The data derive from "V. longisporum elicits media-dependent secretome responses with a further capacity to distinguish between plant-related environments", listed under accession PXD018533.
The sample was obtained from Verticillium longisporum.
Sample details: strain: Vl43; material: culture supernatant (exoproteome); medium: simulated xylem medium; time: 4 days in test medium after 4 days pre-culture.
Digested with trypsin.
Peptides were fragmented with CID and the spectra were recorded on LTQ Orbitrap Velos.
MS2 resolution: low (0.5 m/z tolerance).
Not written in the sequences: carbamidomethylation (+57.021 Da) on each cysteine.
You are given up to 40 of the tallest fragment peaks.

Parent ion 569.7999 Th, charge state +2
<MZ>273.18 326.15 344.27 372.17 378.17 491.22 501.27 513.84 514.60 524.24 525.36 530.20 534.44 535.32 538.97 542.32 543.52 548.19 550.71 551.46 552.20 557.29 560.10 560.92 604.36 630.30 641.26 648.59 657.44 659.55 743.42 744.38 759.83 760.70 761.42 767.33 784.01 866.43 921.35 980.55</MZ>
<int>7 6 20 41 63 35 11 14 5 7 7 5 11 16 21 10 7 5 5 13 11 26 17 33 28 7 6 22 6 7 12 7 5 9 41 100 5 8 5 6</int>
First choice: GTNVYILCAK
ID confidence: high, 99%
Competing matches: none in contention
Modified residues: only the fixed ones; Calculated mass: 1137.5852 Da; Error: +0.0 ppm; Bond coverage: 7 of 9; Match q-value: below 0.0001; Neutral mass: 1137.585 Da; Residues whose order the peaks leave open: G1-T2, A9-K10
What each peak is: 378.17: y3+ | 491.22: y4+ | 604.36: y5+ | 767.33: y6+ | 866.43: y7+ | 980.55: y8+ | 273.18: b3+ | 372.17: b4+ | 535.32: b5+ | 761.42: b7+ | 921.35: b8+ | 630.30: b6-H2O+ | 743.42: b7-H2O+ | 344.27: a4+ | 560.92: precursor-H2O++